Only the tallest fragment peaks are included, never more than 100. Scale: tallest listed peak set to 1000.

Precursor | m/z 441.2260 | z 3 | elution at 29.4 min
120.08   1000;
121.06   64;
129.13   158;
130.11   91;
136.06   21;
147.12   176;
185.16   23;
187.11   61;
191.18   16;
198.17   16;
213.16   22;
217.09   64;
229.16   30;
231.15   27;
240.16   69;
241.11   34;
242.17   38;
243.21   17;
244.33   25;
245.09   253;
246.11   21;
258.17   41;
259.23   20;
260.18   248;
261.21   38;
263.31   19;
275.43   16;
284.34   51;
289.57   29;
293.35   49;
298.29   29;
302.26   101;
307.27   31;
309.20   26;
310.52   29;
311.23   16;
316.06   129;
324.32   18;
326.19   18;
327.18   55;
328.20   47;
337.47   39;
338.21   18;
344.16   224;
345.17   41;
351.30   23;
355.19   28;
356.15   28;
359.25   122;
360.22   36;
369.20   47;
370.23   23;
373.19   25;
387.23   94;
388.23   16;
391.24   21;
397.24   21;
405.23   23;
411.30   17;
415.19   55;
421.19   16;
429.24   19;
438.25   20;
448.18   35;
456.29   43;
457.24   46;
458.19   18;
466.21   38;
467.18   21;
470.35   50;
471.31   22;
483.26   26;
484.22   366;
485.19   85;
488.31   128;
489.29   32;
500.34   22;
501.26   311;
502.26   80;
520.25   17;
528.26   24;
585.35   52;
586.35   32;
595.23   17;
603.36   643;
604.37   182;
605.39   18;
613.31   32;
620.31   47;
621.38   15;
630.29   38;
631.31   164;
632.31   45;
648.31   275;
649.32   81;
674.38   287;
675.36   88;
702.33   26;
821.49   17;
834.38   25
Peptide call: KEENFADEVLK
ID confidence: 0.99
Chemical formula: C58H92N14O21 | Mass error: +0.0 ppm | Share of listed intensity explained: 64% | Bond coverage: 9 of 10 | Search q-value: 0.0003 | Taxon: Ruminiclostridium cellulolyticum | Order not shown by the fragments: K1-E2
Fragment assignments:
F immonium	120.08
y1-H2O	129.13
y1	147.12
b2-H2O	240.16
b2	258.17
y2	260.18
y5 2+	302.26
y3	359.25
b3-H2O	369.20
b3	387.23
b3 isotope	388.23
b4-H2O	483.26
b4-NH3	484.22
b4-NH3 isotope	485.19
y4	488.31
y4 isotope	489.29
b4	501.26
b4 isotope	502.26
y5	603.36
y5 isotope	604.37
b5-NH3	631.31
b5-NH3 isotope	632.31
b5	648.31
b5 isotope	649.32
y6	674.38
y6 isotope	675.36
y7	821.49
b7	834.38

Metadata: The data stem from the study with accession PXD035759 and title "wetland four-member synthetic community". Conditions of this sample: organism: Ruminiclostridium cellulolyticum + Desulfovibrio vulgaris + Methanospirillum hungatei + Methanosaeta concilii; strain: H10 + Hildenborough + JF-1 + GP6; material: cells (quad-culture cell pellet); medium: modified VM medium with 10 g/L cellulose. Proteins were cut into peptides with trypsin. Recorded with HCD fragmentation (instrument: LTQ Orbitrap Elite). Fragment masses are of low resolution, good to about 0.5 m/z.